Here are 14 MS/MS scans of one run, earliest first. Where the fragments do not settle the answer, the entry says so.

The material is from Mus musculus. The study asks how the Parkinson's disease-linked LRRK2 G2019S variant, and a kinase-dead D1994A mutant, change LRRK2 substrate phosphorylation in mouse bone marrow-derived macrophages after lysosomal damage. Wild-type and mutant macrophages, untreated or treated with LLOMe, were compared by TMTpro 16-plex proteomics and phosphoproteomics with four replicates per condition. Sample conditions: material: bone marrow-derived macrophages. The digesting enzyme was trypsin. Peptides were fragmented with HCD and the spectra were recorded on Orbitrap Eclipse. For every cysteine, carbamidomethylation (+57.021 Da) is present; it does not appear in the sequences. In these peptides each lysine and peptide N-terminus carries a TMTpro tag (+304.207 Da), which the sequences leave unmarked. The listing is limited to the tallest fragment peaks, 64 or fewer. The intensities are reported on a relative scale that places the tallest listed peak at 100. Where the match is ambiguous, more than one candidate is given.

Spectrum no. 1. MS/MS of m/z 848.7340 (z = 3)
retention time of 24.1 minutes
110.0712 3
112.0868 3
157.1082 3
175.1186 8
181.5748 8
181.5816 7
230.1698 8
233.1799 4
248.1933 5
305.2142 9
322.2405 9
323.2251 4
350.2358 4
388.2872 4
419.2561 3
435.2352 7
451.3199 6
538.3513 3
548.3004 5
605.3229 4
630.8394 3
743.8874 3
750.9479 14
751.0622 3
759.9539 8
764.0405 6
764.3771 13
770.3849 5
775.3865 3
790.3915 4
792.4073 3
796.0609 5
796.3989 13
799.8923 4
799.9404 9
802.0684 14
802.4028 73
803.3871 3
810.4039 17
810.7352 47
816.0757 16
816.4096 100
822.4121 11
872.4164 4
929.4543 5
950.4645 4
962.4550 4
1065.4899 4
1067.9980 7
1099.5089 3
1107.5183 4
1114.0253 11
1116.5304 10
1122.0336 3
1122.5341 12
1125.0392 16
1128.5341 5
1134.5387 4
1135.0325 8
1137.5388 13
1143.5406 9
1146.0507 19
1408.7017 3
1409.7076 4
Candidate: NEGS(+79.97)ESAPEGQAQQRRPYR - 0.75; or NEGSES(+79.97)APEGQAQQRRPYR - 0.15
The site of the modification is ambiguous.
Peak identities under the best match: 112.0868 is imm(R-NH3) | 157.1082 is y1-H2O | 175.1186 is y1 | 305.2142 is cleaved tag | 419.2561 is b1 | 435.2352 is y3 | 548.3004 is b2 | 605.3229 is b3 | 770.3849 is y13-NH3^2 | 803.3871 is b5-H3PO4 | 816.0757 is precursor-H3PO4^3 | 822.4121 is y14^2

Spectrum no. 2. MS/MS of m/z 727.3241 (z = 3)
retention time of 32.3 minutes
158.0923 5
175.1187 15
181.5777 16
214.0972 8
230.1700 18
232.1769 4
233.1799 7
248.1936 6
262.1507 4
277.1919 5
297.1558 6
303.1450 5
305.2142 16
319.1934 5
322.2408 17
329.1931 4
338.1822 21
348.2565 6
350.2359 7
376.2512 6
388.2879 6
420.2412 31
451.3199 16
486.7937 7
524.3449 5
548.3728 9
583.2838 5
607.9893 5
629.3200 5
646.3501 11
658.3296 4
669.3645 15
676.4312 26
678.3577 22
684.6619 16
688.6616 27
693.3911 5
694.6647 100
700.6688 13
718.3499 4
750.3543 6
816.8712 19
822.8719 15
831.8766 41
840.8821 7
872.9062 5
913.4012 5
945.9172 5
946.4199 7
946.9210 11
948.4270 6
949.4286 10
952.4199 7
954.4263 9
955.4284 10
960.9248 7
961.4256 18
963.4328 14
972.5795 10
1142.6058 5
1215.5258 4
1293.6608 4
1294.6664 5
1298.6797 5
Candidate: DYRQSSGASSSS(+79.97)FSSSR - 0.25; or DYRQSSGASS(+79.97)SSFSSSR - 0.20; or DYRQSSGASSS(+79.97)SFSSSR - 0.20; or DYRQSSGAS(+79.97)SSSFSSSR - 0.15; or other - 0.20
The site of the modification is ambiguous.
Peak identities under the best match: 158.0923 is y1-NH3 | 175.1187 is y1 | 262.1507 is y2 | 305.2142 is cleaved tag | 420.2412 is b1 | 583.2838 is y5 | 694.6647 is precursor-H3PO4^3 | 750.3543 is b12-H3PO4^2 | 831.8766 is y16-H3PO4^2 | 913.4012 is y9-H3PO4 | 954.4263 is b16-H3PO4^2 | 1215.5258 is y13-H3PO4

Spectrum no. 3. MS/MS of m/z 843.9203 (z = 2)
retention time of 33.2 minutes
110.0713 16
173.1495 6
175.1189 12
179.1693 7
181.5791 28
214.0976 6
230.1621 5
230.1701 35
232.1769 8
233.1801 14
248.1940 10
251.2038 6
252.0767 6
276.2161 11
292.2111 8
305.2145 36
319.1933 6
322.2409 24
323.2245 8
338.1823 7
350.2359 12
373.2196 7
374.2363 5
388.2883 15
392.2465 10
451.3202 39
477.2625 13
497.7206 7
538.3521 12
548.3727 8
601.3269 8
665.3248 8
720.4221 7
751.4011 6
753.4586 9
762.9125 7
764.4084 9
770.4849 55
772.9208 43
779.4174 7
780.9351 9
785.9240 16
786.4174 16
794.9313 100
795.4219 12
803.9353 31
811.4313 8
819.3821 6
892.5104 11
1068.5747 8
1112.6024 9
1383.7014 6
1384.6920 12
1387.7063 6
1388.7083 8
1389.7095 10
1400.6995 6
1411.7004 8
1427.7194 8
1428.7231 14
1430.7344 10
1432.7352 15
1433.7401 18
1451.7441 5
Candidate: GDT(+79.97)SGDYRK - 0.55; or GDTS(+79.97)GDYRK - 0.35
The site of the modification is ambiguous.
Peak identities under the best match: 305.2145 is cleaved tag | 451.3202 is y1 | 477.2625 is b2 | 753.4586 is y3-NH3 | 770.4849 is y3 | 794.9313 is precursor-H3PO4^2 | 819.3821 is b6-H3PO4 | 1112.6024 is y7-H3PO4

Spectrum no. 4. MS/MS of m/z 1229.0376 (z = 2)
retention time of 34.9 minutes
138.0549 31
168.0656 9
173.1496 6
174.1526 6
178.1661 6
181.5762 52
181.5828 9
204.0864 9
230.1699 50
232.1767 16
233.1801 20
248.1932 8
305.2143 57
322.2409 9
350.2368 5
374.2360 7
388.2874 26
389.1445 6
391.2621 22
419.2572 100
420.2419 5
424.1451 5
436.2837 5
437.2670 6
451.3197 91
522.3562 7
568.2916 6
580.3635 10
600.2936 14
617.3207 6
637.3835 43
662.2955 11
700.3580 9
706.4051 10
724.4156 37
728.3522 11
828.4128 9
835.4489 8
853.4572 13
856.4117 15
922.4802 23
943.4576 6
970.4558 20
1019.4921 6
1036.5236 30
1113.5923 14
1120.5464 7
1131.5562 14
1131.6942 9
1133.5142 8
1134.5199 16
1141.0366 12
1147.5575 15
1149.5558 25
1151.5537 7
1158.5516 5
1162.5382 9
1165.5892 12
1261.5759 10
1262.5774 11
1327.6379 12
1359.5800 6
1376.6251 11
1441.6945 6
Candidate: NY(+79.97)QQNYQNS(+79.97)ESGEK - 0.99
Peak identities: 305.2143 is cleaved tag | 391.2621 is a1 | 419.2572 is b1 | 451.3197 is y1 | 580.3635 is y2 | 637.3835 is y3 | 706.4051 is y4-H2O | 724.4156 is y4 | 835.4489 is y5-H2O | 853.4572 is y5 | 922.4802 is y6-H3PO4 | 1036.5236 is y7-H3PO4 | 1327.6379 is y9-H3PO4 | 1441.6945 is y10-H3PO4

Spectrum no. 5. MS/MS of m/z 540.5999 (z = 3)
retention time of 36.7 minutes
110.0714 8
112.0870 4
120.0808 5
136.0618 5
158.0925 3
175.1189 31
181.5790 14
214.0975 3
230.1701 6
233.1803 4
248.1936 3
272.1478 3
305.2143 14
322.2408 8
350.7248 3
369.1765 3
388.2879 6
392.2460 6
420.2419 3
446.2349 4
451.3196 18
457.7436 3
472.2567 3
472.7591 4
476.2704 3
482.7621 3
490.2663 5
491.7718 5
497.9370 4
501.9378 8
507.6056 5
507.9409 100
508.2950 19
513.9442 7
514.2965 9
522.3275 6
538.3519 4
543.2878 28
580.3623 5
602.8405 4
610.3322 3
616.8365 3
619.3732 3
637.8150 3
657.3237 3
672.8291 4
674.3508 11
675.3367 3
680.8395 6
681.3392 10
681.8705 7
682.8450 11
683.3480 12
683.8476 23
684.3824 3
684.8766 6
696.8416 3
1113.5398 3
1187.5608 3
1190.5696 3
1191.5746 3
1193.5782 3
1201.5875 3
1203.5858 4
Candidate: SFS(+79.97)SQRPGVDR - 0.85; or SFSS(+79.97)QRPGVDR - 0.10
The site of the modification is ambiguous.
Peak identities under the best match: 112.0870 is imm(R-NH3) | 120.0808 is imm(F) | 158.0925 is y1-NH3 | 175.1189 is y1 | 272.1478 is y5^2 | 305.2143 is cleaved tag | 369.1765 is internal-PGVD | 392.2460 is b1 | 446.2349 is y4 | 457.7436 is y8^2 | 490.2663 is b6-H3PO4^2 | 507.9409 is precursor-H3PO4^3 | 543.2878 is y5 | 616.8365 is b9-H3PO4^2 | 674.3508 is b10-H3PO4^2

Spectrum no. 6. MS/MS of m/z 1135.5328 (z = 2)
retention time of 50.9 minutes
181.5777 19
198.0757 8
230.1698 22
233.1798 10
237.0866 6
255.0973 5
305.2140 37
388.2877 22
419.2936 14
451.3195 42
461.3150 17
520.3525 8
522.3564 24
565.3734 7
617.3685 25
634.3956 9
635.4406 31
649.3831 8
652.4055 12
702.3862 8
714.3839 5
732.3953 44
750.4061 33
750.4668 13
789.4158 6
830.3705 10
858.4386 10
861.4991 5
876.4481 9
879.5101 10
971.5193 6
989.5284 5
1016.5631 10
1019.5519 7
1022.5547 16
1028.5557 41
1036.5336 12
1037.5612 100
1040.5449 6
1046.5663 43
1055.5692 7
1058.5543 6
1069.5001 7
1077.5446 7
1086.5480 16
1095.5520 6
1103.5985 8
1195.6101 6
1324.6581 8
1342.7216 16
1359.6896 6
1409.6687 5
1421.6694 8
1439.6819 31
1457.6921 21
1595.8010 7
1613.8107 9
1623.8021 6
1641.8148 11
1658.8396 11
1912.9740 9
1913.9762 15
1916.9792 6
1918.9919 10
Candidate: RSS(+79.97)DGSLS(+79.97)HEDLAK - 0.50; or RSS(+79.97)DGS(+79.97)LSHEDLAK - 0.25; or RS(+79.97)SDGSLS(+79.97)HEDLAK - 0.20; or RS(+79.97)SDGS(+79.97)LSHEDLAK - 0.10
The site of the modification is ambiguous.
Peak identities under the best match: 305.2140 is cleaved tag | 451.3195 is y1 | 461.3150 is b1 | 520.3525 is a2 | 522.3564 is y2 | 617.3685 is b3-H3PO4 | 635.4406 is y3 | 732.3953 is b4-H3PO4 | 750.4668 is y4 | 789.4158 is b5-H3PO4 | 830.3705 is b4 | 861.4991 is y5-H2O | 876.4481 is b6-H3PO4 | 879.5101 is y5 | 989.5284 is b7-H3PO4 | 1016.5631 is y6 | 1069.5001 is b7-H2O | 1086.5480 is precursor-H3PO4^2 | 1342.7216 is y10-H3PO4

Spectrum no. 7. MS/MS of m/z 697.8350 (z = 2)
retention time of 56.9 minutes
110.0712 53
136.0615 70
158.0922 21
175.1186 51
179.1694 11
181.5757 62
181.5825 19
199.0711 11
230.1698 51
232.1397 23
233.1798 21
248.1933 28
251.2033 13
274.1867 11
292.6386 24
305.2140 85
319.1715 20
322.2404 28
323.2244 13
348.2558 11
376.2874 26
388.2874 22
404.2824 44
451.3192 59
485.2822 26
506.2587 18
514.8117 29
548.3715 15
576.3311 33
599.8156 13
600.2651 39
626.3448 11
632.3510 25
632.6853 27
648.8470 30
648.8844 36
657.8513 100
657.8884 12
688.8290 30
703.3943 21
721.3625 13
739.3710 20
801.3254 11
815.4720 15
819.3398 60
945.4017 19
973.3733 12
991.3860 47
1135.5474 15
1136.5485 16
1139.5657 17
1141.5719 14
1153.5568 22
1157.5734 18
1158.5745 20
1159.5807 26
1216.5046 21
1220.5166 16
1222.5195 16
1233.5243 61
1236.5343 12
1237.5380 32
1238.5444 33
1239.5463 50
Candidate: VGDY(+79.97)GSLSGR - 0.85; or VGDYGS(+79.97)LSGR - 0.10
The site of the modification is ambiguous.
Peak identities under the best match: 158.0922 is y1-NH3 | 175.1186 is y1 | 232.1397 is y2 | 305.2140 is cleaved tag | 319.1715 is y3 | 376.2874 is a1 | 404.2824 is b1 | 576.3311 is b3 | 648.8470 is precursor-H3PO4^2 | 688.8290 is precursor-H2O^2 | 801.3254 is y7-H2O | 819.3398 is y7 | 945.4017 is b6-H2O | 973.3733 is y9-H2O | 991.3860 is y9

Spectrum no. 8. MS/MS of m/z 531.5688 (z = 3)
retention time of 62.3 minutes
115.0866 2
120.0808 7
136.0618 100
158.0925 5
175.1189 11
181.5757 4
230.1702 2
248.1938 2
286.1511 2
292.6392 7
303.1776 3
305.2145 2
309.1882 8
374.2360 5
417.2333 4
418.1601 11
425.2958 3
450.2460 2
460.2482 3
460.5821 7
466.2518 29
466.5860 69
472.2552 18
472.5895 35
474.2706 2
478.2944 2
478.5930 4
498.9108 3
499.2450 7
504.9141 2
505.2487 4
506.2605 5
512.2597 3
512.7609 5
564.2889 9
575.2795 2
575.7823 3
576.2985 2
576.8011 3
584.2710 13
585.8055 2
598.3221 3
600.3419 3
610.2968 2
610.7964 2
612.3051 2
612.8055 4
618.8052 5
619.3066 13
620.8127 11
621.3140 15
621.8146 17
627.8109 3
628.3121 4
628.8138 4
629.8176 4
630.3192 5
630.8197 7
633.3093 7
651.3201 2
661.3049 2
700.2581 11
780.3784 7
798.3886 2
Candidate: S(+79.97)SRFS(+79.97)GGFGAR - 0.60; or S(+79.97)S(+79.97)RFSGGFGAR - 0.25; or other - 0.15
The site of the modification is ambiguous.
Peak identities under the best match: 120.0808 is imm(F) | 158.0925 is y1-NH3 | 175.1189 is y1 | 286.1511 is y3-NH3 | 303.1776 is y3 | 305.2145 is cleaved tag | 309.1882 is b3-H3PO4^2 | 450.2460 is y4 | 498.9108 is precursor-H3PO4^3 | 512.2597 is y10-H3PO4^2 | 564.2889 is y6 | 633.3093 is y7-H3PO4 | 780.3784 is y8-H3PO4

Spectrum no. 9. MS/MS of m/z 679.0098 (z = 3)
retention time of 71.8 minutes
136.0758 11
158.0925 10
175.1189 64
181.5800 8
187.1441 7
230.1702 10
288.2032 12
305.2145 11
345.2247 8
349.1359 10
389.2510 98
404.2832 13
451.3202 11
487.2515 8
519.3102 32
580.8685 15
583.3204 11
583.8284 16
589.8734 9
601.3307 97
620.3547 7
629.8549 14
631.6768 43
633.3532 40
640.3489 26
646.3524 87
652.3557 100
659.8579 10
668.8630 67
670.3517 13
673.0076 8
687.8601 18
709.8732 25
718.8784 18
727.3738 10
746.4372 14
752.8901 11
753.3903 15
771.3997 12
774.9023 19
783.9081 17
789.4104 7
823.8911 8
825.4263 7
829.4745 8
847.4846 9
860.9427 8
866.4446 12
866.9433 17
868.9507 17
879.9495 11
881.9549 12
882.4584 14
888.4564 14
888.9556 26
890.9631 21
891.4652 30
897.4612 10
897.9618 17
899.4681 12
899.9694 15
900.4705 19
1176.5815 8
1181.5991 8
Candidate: VDNLTYRTS(+79.97)PDTLR - 0.98
Peak identities: 136.0758 is imm(Y) | 158.0925 is y1-NH3 | 175.1189 is y1 | 288.2032 is y2 | 305.2145 is cleaved tag | 389.2510 is y3 | 404.2832 is b1 | 487.2515 is y4-NH3 | 519.3102 is b2 | 583.3204 is y5-H2O | 583.8284 is b7^2 | 601.3307 is y5 | 633.3532 is b3 | 646.3524 is precursor-H3PO4^3 | 668.8630 is b9-H3PO4^2 | 670.3517 is y6-H3PO4 | 673.0076 is precursor-H2O^3 | 709.8732 is y12-H3PO4^2 | 746.4372 is b4 | 771.3997 is y7-H3PO4 | 774.9023 is b11-H3PO4^2 | 823.8911 is b11^2 | 825.4263 is b12-H3PO4^2 | 829.4745 is b5-H2O | 847.4846 is b5

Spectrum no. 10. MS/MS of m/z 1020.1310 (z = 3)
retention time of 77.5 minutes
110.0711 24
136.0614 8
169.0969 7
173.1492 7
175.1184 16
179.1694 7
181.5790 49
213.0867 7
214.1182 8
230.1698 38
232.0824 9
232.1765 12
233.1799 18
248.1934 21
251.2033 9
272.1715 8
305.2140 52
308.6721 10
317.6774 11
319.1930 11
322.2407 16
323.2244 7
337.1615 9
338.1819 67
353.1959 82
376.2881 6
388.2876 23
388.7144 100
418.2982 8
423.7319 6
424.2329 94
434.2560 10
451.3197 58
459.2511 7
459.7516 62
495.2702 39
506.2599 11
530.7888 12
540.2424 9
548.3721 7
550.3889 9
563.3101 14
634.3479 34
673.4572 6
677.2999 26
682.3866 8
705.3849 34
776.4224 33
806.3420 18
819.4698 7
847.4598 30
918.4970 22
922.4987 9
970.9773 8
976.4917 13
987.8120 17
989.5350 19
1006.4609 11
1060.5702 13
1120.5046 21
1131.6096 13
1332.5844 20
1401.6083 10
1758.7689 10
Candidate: GGGSAAAAAAAAASGGGVS(+79.97)PDNSIEHSDYR - 0.95; or GGGSAAAAAAAAAS(+79.97)GGGVSPDNSIEHSDYR - 0.05
The site of the modification is ambiguous.
Peak identities under the best match: 110.0711 is imm(H) | 175.1184 is y1 | 214.1182 is internal-AAA | 305.2140 is cleaved tag | 338.1819 is y2 | 540.2424 is y4 | 563.3101 is b4 | 634.3479 is b5 | 677.2999 is y5 | 705.3849 is b6 | 776.4224 is b7 | 806.3420 is y6 | 819.4698 is a8 | 847.4598 is b8 | 918.4970 is b9 | 989.5350 is b10 | 1006.4609 is y8 | 1060.5702 is b11 | 1120.5046 is y9 | 1131.6096 is b12 | 1332.5844 is y11 | 1401.6083 is y12-H3PO4 | 1758.7689 is y17-H3PO4

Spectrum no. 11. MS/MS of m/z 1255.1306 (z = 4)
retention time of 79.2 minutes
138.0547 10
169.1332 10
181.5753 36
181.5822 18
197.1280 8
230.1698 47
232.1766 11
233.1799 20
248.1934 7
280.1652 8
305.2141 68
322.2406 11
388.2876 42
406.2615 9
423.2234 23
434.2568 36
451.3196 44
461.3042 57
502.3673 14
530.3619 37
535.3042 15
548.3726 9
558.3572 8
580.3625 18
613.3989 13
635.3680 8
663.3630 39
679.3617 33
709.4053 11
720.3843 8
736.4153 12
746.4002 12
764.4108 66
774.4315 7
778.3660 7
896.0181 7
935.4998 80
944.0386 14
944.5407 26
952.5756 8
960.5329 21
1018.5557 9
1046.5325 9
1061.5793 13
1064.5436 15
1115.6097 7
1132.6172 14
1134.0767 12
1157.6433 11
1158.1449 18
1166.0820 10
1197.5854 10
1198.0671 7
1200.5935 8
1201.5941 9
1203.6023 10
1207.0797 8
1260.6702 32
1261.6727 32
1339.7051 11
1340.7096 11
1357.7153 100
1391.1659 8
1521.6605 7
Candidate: ETQTPVTAQPKEDEEEEDDVAT(+79.97)PKPPVEPEEEK - 0.99
Peak identities: 169.1332 is internal-PV-CO | 197.1280 is internal-PV | 305.2141 is cleaved tag | 406.2615 is a1 | 423.2234 is internal-PPVE | 434.2568 is b1 | 451.3196 is y1 | 502.3673 is internal-PK-CO | 530.3619 is internal-PK | 535.3042 is b2 | 580.3625 is y2 | 635.3680 is a3 | 663.3630 is b3 | 679.3617 is y9^2 | 709.4053 is y3 | 736.4153 is a4 | 746.4002 is b4-H2O | 764.4108 is b4 | 774.4315 is internal-PKED | 935.4998 is y5 | 944.0386 is y11^2 | 944.5407 is y11^2 isotope | 952.5756 is internal-PKPPVE | 960.5329 is b6 | 1046.5325 is y6-H2O | 1061.5793 is b7 | 1064.5436 is y6 | 1132.6172 is b8 | 1260.6702 is b9 | 1261.6727 is b9 isotope | 1339.7051 is b10-H2O | 1340.7096 is b10-NH3 | 1357.7153 is b10

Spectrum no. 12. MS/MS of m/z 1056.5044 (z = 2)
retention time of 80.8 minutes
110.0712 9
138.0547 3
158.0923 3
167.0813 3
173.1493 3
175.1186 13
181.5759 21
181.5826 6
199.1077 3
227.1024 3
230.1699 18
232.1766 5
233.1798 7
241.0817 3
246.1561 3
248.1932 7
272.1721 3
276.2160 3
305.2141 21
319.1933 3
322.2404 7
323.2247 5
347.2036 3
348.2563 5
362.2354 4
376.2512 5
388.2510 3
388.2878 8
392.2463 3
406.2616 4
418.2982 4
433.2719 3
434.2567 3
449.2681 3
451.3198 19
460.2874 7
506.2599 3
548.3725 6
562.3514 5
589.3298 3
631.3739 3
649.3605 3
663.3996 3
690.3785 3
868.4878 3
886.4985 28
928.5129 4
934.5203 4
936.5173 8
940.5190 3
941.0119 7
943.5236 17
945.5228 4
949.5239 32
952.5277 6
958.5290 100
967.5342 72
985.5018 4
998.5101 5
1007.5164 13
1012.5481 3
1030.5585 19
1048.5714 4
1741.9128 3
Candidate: GSLS(+79.97)RSSS(+79.97)PVTELTAR - 0.50; or GSLSRS(+79.97)SS(+79.97)PVTELTAR - 0.20; or GSLSRSS(+79.97)S(+79.97)PVTELTAR - 0.15
The site of the modification is ambiguous.
Peak identities under the best match: 158.0923 is y1-NH3 | 175.1186 is y1 | 246.1561 is y2 | 305.2141 is cleaved tag | 347.2036 is y3 | 362.2354 is b1 | 449.2681 is b2 | 460.2874 is y4 | 562.3514 is b3 | 589.3298 is y5 | 631.3739 is b4-H3PO4 | 690.3785 is y6 | 868.4878 is y8-H2O | 886.4985 is y8 | 1007.5164 is precursor-H3PO4^2

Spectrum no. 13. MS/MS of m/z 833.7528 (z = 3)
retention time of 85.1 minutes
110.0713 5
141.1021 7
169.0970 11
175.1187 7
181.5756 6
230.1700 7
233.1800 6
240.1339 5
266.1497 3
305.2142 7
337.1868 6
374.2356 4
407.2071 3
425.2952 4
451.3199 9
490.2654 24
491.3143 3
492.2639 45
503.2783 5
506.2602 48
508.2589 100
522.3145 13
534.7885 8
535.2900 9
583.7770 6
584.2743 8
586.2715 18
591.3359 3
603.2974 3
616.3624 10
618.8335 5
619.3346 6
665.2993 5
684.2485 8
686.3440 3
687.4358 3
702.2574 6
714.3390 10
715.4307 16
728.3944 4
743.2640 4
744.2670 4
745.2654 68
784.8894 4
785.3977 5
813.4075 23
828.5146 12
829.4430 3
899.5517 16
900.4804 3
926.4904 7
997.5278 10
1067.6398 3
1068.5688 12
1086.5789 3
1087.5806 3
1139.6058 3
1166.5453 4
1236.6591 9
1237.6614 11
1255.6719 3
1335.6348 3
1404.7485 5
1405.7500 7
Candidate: S(+79.97)ELVLAPAPAPAATHS(+79.97)PLHR - 0.99
Peak identities: 110.0713 is imm(H) | 175.1187 is y1 | 240.1339 is internal-APA | 266.1497 is internal-PAP | 305.2142 is cleaved tag | 337.1868 is internal-APAP | 503.2783 is b2-H3PO4 | 522.3145 is y4 | 534.7885 is y10-H3PO4^2 | 535.2900 is y10-H3PO4^2 isotope | 583.7770 is y10^2 | 584.2743 is y10^2 isotope | 591.3359 is y5-H3PO4 | 616.3624 is b3-H3PO4 | 618.8335 is y12-H3PO4^2 | 619.3346 is y12-H3PO4^2 isotope | 686.3440 is a3 | 714.3390 is b3 | 715.4307 is b4-H3PO4 | 728.3944 is y6-H3PO4 | 813.4075 is b4 | 828.5146 is b5-H3PO4 | 829.4430 is y7-H3PO4 | 899.5517 is b6-H3PO4 | 900.4804 is y8-H3PO4 | 926.4904 is b5 | 997.5278 is b6 | 1067.6398 is b8-H3PO4 | 1068.5688 is y10-H3PO4 | 1139.6058 is y11-H3PO4 | 1166.5453 is y10 | 1236.6591 is y12-H3PO4 | 1237.6614 is y12-H3PO4 isotope | 1404.7485 is y14-H3PO4 | 1405.7500 is y14-H3PO4 isotope

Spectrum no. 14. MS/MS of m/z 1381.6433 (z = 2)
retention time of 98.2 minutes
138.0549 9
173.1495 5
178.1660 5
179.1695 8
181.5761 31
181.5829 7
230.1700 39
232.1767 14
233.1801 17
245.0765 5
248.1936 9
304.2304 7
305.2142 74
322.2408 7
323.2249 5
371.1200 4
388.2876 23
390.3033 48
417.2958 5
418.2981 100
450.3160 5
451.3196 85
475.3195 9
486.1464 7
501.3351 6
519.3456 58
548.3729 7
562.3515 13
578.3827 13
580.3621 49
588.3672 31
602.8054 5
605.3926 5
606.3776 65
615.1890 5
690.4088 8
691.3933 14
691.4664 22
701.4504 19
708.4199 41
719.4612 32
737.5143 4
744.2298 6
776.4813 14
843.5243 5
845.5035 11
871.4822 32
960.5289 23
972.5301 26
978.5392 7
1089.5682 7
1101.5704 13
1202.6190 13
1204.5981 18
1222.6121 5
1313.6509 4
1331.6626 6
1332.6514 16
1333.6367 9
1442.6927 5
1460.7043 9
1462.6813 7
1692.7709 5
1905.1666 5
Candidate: LTSIGS(+79.97)DEDEETETYQEK - 0.99
Peak identities: 245.0765 is internal-DE | 305.2142 is cleaved tag | 390.3033 is a1 | 418.2981 is b1 | 451.3196 is y1 | 501.3351 is b2-H2O | 519.3456 is b2 | 562.3515 is y2-H2O | 578.3827 is a3 | 580.3621 is y2 | 588.3672 is b3-H2O | 606.3776 is b3 | 690.4088 is y3-H2O | 691.3933 is y3-NH3 | 691.4664 is a4 | 701.4504 is b4-H2O | 708.4199 is y3 | 719.4612 is b4 | 776.4813 is b5 | 845.5035 is b6-H3PO4 | 871.4822 is y4 | 960.5289 is b7-H3PO4 | 972.5301 is y5 | 1089.5682 is b8-H3PO4 | 1101.5704 is y6 | 1202.6190 is y7 | 1204.5981 is b9-H3PO4 | 1313.6509 is y8-H2O | 1331.6626 is y8 | 1332.6514 is precursor-H3PO4^2 | 1333.6367 is b10-H3PO4 | 1442.6927 is y9-H2O | 1460.7043 is y9 | 1462.6813 is b11-H3PO4 | 1692.7709 is b13-H3PO4